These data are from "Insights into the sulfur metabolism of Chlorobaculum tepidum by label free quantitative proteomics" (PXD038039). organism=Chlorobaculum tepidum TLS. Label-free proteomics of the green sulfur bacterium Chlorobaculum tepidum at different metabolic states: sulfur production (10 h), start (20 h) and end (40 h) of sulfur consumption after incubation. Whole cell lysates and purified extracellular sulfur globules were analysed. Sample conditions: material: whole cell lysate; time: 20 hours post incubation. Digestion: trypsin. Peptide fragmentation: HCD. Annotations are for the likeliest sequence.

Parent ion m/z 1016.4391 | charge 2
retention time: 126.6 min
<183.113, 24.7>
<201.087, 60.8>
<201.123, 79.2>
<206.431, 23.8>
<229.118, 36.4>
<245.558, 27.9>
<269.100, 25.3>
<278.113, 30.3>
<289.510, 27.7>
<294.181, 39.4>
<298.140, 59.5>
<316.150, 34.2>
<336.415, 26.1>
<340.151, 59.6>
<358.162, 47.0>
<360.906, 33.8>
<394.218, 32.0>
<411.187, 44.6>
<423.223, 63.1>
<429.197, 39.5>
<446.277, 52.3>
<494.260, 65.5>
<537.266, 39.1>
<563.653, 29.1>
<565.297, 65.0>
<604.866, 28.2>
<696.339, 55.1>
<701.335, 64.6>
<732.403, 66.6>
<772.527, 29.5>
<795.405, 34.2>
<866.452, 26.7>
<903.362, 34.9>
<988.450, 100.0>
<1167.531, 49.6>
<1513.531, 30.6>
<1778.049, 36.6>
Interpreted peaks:
m/z 201.087: internal-EA
m/z 201.123: a2
m/z 229.118: b2
m/z 340.151: b3-H2O
m/z 358.162: b3
m/z 411.187: b4-H2O
m/z 423.223: y3
m/z 429.197: b4
m/z 494.260: y4
m/z 565.297: y5
m/z 696.339: y6
m/z 795.405: y7
m/z 866.452: y8
m/z 1167.531: y11
Putative peptide: EVEAMGM(+15.99)TGDEAVMAAFEK (90%); EVEAM(+15.99)GMTGDEAVMAAFEK (10%)
Too few site-determining ions to place the modification firmly.
PTMs: oxidation on M7; Elemental formula: C84H134N20O32S3; Protein match: Glutamate synthase [NADPH] large chain (gltB, Q8KFC6); Organism: Chlorobaculum tepidum; Order not fixed by the main ion series: E1-V2, M5-T8, G9-E11, F17-K19